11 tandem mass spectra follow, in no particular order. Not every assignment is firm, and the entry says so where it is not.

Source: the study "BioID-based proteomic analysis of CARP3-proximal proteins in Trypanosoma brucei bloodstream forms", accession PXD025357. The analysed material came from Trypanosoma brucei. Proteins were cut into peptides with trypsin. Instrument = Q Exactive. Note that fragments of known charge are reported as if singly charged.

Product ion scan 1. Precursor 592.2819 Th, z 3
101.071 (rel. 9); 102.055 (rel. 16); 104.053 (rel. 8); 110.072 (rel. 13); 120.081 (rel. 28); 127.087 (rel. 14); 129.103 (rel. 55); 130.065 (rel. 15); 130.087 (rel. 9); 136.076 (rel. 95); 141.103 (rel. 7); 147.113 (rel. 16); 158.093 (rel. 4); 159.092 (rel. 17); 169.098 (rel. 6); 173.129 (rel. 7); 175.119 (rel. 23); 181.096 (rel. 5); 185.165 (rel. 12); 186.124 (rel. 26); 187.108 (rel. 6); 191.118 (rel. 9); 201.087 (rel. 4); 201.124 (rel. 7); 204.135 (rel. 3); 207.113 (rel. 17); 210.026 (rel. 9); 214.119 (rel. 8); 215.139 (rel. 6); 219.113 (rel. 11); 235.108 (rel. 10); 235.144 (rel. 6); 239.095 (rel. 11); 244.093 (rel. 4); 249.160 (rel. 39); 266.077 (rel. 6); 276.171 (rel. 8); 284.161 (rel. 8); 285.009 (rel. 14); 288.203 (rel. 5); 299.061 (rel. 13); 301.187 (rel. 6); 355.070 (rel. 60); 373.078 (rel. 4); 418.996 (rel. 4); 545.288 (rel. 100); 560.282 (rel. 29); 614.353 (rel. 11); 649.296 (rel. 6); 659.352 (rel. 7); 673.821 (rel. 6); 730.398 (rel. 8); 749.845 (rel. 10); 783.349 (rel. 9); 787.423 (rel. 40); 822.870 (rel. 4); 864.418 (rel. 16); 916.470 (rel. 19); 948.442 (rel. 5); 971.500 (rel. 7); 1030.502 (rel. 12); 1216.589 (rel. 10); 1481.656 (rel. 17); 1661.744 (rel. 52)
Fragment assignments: 175.119 [y1] | 288.203 [y2] | 545.288 [y4] | 730.398 [y6] | 787.423 [y7] | 916.470 [y8] | 1030.502 [y9] | 1216.589 [y10] | 749.845 [y12(2+)] | 1661.744 [y13] | 158.093 [y1-17] | 1481.656 [y12-17] | 822.870 [y13-17(2+)] | 249.160 [a2] | 186.124 [internal GK] | 244.093 [internal NE] | 102.055 [immonium E] | 110.072 [immonium H] | 136.076 [immonium Y] | 159.092 [immonium W]
Likeliest peptide: IYH(ox)EWNEGGKPC(cam)LR (prob. 0.60); IYHEW(ox)NEGGKPC(cam)LR (prob. 0.10); anything else (prob. 0.30)
The fragments leave the site open.

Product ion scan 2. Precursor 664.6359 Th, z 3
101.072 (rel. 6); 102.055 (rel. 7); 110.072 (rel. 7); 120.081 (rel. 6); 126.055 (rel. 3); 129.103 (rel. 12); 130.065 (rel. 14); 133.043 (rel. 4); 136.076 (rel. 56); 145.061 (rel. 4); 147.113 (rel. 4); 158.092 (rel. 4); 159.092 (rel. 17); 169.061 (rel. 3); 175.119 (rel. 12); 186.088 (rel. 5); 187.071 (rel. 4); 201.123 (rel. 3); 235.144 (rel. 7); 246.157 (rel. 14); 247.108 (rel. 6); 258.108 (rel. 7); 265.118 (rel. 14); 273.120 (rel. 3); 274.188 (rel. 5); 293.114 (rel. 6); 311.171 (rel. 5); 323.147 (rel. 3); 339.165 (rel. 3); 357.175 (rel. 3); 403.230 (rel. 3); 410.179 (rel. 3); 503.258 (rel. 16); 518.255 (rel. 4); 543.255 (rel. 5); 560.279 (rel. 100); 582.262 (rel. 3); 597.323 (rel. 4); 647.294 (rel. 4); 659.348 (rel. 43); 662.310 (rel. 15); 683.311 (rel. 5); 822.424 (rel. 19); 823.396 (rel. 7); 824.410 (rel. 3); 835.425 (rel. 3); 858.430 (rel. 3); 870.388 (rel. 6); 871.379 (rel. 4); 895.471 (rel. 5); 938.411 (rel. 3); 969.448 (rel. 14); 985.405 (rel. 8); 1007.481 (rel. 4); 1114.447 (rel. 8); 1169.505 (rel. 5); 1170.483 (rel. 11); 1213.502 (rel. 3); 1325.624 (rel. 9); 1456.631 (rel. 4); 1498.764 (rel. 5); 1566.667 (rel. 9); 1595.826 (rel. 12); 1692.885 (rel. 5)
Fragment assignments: 175.119 [y1] | 274.188 [y2] | 403.230 [y3] | 518.255 [y4] | 662.310 [y6] | 985.405 [y8] | 1114.447 [y9] | 1456.631 [y12] | 293.114 [b2] | 158.092 [y1-17] | 323.147 [y6-17(2+)] | 858.430 [b7-18] | 102.055 [a1] | 265.118 [a2] | 357.175 [internal IQD] | 101.072 [immonium Q] | 133.043 [immonium C(cam)] | 136.076 [immonium Y]
Likeliest peptide: EYIQDKVEYC(cam)GSDEVR as its M+2 isotope (prob. 0.99)
Molecular formula: C84H128N22O32S

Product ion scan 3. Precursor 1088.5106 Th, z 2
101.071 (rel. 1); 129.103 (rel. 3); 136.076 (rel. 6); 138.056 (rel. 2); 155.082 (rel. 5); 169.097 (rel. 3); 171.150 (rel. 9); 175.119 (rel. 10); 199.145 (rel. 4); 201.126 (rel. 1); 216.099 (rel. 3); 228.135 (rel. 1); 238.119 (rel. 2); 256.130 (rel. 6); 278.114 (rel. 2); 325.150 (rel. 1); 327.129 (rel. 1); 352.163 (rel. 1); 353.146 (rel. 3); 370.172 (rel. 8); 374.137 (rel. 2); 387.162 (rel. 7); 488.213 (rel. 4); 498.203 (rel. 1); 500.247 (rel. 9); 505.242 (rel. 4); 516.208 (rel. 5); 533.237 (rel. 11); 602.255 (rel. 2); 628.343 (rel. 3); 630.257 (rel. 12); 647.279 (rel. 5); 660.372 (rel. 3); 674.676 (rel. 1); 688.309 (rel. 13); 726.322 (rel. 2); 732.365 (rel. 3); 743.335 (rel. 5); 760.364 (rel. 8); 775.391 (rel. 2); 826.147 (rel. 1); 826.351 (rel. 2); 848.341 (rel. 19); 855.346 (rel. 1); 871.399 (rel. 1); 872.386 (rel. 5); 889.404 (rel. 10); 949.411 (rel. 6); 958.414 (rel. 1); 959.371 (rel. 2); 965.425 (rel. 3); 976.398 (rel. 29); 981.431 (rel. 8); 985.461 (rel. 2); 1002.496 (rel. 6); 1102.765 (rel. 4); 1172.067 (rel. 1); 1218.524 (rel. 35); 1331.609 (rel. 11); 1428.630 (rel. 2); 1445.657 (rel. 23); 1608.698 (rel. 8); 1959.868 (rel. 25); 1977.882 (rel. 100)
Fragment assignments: 175.119 [y1] | 387.162 [y3] | 500.247 [y4] | 688.309 [y6] | 848.341 [y7] | 976.398 [y8] | 1218.524 [y10] | 1331.609 [y11] | 1445.657 [y12] | 1977.882 [y17] | 199.145 [b2] | 959.371 [y8-17] | 1428.630 [y12-17] | 1959.868 [y17-18] | 171.150 [a2] | 155.082 [internal PG] | 216.099 [internal TN] | 228.135 [internal NL] | 238.119 [internal PGT-18] | 256.130 [internal PGT] | 278.114 [internal NY] | 370.172 [internal PGTN] | 505.242 [internal NYNL] | 533.237 [internal PGTNY] | 647.279 [internal PGTNYN] | 101.071 [immonium Q] | 136.076 [immonium Y]
Likeliest peptide: VVPGTNYNLEIQC(cam)GMID(-h2o)DR (prob. 0.45); VVPGTNYNLEIQC(cam)GMIDD(-h2o)R (prob. 0.45)
The fragments leave the site open.

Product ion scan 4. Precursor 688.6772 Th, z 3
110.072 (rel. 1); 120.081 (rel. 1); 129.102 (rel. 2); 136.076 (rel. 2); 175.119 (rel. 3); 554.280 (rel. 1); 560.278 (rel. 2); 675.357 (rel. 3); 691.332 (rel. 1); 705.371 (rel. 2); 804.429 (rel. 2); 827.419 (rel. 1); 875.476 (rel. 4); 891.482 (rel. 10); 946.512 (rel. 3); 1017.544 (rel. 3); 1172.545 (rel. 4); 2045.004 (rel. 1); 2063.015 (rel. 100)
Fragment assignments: 175.119 [y1] | 891.482 [y7] | 554.280 [y9(2+)] | 827.419 [b7] | 1172.545 [b10] | 2063.015 [precursor] | 136.076 [immonium Y]
Likeliest peptide: LARDEEIETDAQYTRPR as its M+1 isotope (prob. 0.90)
Molecular formula: C86H139N27O32

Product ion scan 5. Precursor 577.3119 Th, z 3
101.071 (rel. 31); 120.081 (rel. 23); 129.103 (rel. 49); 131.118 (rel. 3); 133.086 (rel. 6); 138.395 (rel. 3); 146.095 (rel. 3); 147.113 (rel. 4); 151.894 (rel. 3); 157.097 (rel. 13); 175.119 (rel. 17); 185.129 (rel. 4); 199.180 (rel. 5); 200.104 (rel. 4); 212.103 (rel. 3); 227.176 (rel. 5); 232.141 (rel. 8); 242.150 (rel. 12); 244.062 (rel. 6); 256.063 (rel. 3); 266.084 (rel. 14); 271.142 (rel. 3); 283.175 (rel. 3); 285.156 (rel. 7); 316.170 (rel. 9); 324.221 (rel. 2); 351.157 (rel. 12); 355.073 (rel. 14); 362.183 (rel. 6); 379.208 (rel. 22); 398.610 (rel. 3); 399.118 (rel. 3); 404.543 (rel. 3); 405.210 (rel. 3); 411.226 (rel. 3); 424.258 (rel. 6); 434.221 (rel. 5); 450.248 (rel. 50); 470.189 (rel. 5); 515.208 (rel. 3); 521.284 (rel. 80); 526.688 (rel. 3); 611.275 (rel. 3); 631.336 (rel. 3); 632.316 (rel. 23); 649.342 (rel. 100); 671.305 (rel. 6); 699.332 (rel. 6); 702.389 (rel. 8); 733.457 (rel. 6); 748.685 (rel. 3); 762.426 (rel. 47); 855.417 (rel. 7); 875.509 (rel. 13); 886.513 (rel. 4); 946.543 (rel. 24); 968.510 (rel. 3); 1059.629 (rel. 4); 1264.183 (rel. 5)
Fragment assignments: 175.119 [y1] | 232.141 [y2] | 379.208 [y3] | 450.248 [y4] | 521.284 [y5] | 649.342 [y6] | 762.426 [y7] | 875.509 [y8] | 946.543 [y9] | 1059.629 [y10] | 157.097 [b2] | 285.156 [b3] | 671.305 [b7] | 855.417 [b9] | 968.510 [b10] | 362.183 [y3-17] | 632.316 [y6-17] | 129.103 [a2] | 185.129 [internal IA] | 199.180 [internal LL-28] | 200.104 [internal QA] | 227.176 [internal LL] | 242.150 [internal LQ] | 271.142 [internal QAA] | 101.071 [immonium Q] | 120.081 [immonium F]
Likeliest peptide: GVQGN(deam)DVIALLQAAFGR (prob. 0.90)
Molecular formula: C76H124N22O24

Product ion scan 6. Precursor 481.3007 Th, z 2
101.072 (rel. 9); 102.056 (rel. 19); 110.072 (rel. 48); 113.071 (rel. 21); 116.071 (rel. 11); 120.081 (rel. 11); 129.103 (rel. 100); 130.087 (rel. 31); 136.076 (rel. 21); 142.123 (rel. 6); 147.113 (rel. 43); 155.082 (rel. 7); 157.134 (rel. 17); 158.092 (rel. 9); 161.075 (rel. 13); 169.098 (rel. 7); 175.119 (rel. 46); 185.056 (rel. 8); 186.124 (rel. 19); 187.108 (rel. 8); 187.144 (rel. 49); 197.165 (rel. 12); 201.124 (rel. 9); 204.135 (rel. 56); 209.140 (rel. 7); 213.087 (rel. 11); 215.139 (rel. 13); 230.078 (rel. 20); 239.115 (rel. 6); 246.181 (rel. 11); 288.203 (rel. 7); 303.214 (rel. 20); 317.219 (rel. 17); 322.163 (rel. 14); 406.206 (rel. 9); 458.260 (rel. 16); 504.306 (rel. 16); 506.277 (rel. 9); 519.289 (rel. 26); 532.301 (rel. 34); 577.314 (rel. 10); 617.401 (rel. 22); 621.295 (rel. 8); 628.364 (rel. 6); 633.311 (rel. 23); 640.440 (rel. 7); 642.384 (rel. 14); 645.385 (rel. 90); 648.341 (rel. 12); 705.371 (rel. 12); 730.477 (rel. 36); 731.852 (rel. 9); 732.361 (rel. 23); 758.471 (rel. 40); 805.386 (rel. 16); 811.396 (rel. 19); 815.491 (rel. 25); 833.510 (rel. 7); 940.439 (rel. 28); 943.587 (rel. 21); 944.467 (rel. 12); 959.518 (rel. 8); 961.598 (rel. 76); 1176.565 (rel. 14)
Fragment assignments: 147.113 [y1] | 204.135 [y2] | 317.219 [y3] | 640.440 [y6] | 322.163 [b2] | 532.301 [b4] | 645.385 [b5] | 758.471 [b6] | 815.491 [b7] | 129.103 [y1-18] | 130.087 [y1-17] | 186.124 [y2-18] | 187.108 [y2-17] | 628.364 [b5-17] | 504.306 [a4] | 730.477 [a6] | 961.598 [precursor] | 110.072 [immonium H]
Likeliest peptide: (fo)-HRPILLGK (prob. 0.80); anything else (prob. 0.20)

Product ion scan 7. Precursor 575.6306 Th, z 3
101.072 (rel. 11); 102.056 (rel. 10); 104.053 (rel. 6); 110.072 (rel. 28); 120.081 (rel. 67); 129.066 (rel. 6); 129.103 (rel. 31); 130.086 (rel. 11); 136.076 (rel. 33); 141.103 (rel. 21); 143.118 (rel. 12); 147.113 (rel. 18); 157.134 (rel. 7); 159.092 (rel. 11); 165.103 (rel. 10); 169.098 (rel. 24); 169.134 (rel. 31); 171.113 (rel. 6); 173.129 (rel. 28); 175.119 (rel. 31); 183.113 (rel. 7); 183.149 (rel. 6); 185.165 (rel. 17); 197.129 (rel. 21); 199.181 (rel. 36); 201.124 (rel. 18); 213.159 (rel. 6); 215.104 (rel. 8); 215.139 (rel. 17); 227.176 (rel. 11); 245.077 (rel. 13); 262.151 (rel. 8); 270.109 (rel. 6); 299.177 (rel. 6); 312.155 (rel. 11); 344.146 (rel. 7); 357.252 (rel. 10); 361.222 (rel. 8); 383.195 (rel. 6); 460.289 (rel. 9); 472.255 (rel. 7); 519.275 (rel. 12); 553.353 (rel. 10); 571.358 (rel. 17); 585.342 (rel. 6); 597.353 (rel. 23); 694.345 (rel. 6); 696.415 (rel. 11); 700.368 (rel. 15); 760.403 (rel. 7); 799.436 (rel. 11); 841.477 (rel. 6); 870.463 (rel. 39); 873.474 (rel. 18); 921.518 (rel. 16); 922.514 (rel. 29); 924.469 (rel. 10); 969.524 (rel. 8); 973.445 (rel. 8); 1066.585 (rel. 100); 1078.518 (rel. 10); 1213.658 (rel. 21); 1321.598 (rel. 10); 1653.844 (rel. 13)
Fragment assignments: 175.119 [y1] | 262.151 [y2] | 361.222 [y3] | 460.289 [y4] | 597.353 [y5] | 299.177 [y5(2+)] | 696.415 [y6] | 870.463 [y7] | 969.524 [y8] | 1066.585 [y9] | 1213.658 [y10] | 1653.844 [y14] | 169.098 [b2] | 383.195 [b4] | 141.103 [a2] | 169.134 [internal PV-28] | 197.129 [internal PV] | 215.104 [internal VD] | 245.077 [internal DE] | 312.155 [internal PVD] | 344.146 [internal VDE] | 102.056 [immonium E] | 110.072 [immonium H] | 120.081 [immonium F]
Likeliest peptide: APVDEFPVC(pam)VHVVSR (prob. 0.75); anything else (prob. 0.25)

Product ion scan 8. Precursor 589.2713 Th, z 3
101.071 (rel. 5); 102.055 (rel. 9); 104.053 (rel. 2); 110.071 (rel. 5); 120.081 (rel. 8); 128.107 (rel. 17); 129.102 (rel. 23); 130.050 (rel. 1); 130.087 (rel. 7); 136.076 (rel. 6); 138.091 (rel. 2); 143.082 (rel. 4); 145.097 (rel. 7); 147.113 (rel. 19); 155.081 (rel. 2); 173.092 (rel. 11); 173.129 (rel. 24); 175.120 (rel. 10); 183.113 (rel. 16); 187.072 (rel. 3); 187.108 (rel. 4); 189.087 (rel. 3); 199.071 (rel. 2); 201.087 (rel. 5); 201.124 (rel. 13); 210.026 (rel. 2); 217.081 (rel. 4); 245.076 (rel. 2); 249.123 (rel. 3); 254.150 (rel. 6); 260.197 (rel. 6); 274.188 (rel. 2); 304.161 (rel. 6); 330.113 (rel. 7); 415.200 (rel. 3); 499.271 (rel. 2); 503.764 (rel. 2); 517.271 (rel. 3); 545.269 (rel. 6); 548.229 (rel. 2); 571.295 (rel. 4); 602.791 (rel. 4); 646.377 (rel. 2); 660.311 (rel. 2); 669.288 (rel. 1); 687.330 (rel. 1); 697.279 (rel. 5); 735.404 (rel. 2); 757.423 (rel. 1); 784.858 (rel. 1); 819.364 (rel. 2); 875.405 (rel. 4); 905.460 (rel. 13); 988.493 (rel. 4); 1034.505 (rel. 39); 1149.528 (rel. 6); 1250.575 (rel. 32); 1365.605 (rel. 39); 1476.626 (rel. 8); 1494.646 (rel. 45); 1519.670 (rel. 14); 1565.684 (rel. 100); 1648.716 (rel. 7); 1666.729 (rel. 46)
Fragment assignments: 175.120 [y1] | 545.269 [y5] | 905.460 [y8] | 1034.505 [y9] | 1149.528 [y10] | 1250.575 [y11] | 1365.605 [y12] | 1494.646 [y13] | 1565.684 [y14] | 1666.729 [y15] | 201.124 [b2] | 1476.626 [y13-18] | 1648.716 [y15-18] | 183.113 [b2-18] | 254.150 [b3-18] | 173.129 [a2] | 145.097 [internal TA-28] | 155.081 [internal TA-18] | 173.092 [internal TA] | 187.072 [internal EG] | 189.087 [internal DT-28] | 199.071 [internal DT-18] | 201.087 [internal AE] | 217.081 [internal DT] | 245.076 [internal ED] | 102.055 [immonium E] | 120.081 [immonium F]
Likeliest peptide: VTAEDTDEGFRPTS(fo)GR (prob. 0.50); VTAEDTDEGFRPT(fo)SGR (prob. 0.35); anything else (prob. 0.15)
The fragments leave the site open.

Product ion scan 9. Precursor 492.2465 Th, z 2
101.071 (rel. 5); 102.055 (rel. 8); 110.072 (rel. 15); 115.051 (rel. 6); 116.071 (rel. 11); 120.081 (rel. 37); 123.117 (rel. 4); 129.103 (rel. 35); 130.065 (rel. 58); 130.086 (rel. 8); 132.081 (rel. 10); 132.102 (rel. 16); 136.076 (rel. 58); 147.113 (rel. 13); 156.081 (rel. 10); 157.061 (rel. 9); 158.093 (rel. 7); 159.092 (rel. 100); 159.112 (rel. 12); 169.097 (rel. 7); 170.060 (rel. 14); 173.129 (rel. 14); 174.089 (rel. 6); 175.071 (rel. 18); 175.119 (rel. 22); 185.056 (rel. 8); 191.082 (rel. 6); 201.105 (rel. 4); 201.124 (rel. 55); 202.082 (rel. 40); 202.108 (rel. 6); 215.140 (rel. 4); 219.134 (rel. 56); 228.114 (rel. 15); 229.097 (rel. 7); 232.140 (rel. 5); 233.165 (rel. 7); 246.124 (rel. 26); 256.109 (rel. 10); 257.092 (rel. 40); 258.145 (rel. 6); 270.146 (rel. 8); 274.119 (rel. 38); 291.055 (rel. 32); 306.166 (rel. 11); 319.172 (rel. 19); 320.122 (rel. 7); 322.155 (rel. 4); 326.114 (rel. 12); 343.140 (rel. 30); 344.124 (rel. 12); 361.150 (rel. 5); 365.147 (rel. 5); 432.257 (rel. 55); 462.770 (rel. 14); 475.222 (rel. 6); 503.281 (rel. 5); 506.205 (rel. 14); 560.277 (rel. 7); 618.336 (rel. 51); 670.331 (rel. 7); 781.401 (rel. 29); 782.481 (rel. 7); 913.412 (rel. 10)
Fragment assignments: 175.119 [y1] | 232.140 [y2] | 319.172 [y3] | 432.257 [y4] | 618.336 [y5] | 781.401 [y6] | 202.082 [b2] | 365.147 [b3] | 158.093 [y1-17] | 185.056 [b2-17] | 174.089 [a2] | 258.145 [internal LSG] | 136.076 [immonium Y] | 159.092 [immonium W]
Likeliest peptide: SNYWLSGR as its M+1 isotope (prob. 0.90)
Molecular formula: C44H63N13O13

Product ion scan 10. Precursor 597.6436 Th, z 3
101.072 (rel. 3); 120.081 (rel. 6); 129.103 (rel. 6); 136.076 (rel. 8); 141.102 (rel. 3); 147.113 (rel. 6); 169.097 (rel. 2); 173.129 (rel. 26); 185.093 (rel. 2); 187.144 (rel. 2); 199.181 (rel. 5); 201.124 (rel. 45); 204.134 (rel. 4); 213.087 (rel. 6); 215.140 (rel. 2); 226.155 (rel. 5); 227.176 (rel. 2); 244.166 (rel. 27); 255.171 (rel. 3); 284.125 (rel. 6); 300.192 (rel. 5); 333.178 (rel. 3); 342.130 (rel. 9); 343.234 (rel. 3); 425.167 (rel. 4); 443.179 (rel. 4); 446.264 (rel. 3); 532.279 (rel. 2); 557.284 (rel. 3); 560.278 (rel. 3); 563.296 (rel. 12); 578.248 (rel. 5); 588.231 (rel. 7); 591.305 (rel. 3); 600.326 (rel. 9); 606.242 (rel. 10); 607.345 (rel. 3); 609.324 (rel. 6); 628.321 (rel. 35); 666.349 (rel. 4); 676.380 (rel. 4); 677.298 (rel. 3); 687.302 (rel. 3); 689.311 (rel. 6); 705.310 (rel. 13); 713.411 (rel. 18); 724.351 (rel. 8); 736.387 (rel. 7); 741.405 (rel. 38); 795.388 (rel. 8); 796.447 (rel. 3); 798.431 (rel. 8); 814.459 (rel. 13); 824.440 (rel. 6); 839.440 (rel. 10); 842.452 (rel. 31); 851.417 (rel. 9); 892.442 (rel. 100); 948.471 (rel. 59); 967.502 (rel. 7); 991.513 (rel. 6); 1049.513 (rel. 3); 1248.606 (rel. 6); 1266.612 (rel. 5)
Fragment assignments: no ion series assigned
Likeliest peptide: no peptide assigned

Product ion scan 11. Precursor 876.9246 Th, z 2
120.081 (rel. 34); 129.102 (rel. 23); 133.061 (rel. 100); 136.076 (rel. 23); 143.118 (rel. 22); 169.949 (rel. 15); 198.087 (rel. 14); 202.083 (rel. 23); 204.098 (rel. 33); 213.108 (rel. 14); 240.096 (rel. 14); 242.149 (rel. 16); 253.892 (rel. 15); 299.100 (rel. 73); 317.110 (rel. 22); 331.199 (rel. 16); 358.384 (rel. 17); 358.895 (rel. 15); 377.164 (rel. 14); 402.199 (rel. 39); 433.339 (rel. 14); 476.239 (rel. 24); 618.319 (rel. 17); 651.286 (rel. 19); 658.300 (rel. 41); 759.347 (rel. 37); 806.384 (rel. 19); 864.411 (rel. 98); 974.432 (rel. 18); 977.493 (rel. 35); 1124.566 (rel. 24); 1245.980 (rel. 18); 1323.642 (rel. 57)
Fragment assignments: 377.164 [y3] | 476.239 [y4] | 864.411 [y8] | 977.493 [y9] | 1124.566 [y10] | 1323.642 [y13] | 317.110 [b4] | 129.102 [y1-18] | 299.100 [b4-18] | 202.083 [internal GSG] | 242.149 [internal IGA] | 120.081 [immonium F]
Likeliest peptide: DGSGIGAAFISAMVVN(deam)DK (prob. 0.85); anything else (prob. 0.15)
Molecular formula: C75H121N19O27S